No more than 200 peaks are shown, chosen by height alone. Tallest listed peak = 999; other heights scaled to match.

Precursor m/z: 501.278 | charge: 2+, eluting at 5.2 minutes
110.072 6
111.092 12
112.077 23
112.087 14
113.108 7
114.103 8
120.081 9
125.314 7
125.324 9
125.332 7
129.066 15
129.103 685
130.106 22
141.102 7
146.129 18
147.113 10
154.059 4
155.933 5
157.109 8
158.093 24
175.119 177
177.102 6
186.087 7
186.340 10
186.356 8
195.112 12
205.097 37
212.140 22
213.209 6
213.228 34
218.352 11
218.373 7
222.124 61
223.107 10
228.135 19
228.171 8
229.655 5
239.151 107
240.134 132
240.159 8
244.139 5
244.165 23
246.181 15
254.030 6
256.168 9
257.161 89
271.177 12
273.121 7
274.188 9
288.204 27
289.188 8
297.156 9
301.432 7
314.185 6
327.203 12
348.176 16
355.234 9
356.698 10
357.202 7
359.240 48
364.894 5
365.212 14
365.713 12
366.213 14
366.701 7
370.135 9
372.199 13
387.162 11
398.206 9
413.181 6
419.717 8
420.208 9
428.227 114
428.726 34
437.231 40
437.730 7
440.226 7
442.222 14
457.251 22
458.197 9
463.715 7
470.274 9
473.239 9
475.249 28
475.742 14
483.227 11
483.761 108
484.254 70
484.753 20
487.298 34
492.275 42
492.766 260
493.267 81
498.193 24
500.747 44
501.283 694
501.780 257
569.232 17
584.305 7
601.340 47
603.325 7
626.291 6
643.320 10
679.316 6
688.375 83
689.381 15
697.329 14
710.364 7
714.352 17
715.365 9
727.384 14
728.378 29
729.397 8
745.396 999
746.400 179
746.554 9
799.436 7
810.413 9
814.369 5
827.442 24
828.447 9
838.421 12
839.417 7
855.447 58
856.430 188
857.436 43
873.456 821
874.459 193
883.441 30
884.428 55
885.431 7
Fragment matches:
y1 +R: 175.119
y2 +I: 288.204
y3 +A: 359.240
y4 +Q: 487.298
y5 +N: 601.340
y6 +S: 688.375
y7 +G: 745.396
y8 +Q: 873.456
y8²⁺: 437.231
b2 +KQ: 257.161
b3 +G: 314.185
b6 +SNQ: 643.320
b7 +A: 714.352
b8 +I: 827.442
y1-H2O: 157.109
y1-NH3: 158.093
y2-NH3: 271.177
y4-NH3: 470.274
y7-H2O: 727.384
y8-H2O: 855.447
y8-NH3: 856.430
y8-H2O²⁺: 428.227
b2-H2O: 239.151
b2-NH3: 240.134
b3-NH3: 297.156
b6-NH3: 626.291
b7-NH3: 697.329
b8-NH3: 810.413
parent-H2O²⁺: 492.275
parent-NH3²⁺: 492.766
parent²⁺: 501.283
int. QG: 186.087
int. QGS: 273.121
int. QGSN: 387.162
Imm-R-NH3: 112.087
y8-H2O²⁺ 13C: 428.726
y8²⁺ 13C: 437.730
parent-NH3²⁺ 13C: 493.267
parent²⁺ 13C: 501.780
y6 13C: 689.381
y7 13C: 746.400
b8 13C: 828.447
y8-NH3 13C: 857.436
y8 13C: 874.459
Suggested sequence: KQGSNQAIR [confident, 99%]
Modified residues: none
Theoretical neutral mass: 1000.5414 Da
Share of listed intensity explained: 72%
Backbone bonds with an ion: 8 of 8
Observed mass: 1000.541 Da
Cleavage: one end was not made by the enzyme
Residues the ladder does not order: none

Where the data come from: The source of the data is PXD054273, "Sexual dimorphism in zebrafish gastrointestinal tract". Organism of origin: Danio rerio. Recorded for this sample: material: gastrointestinal tract. Proteolysis was carried out with trypsin. Instrument: Q Exactive HF; fragmentation: HCD.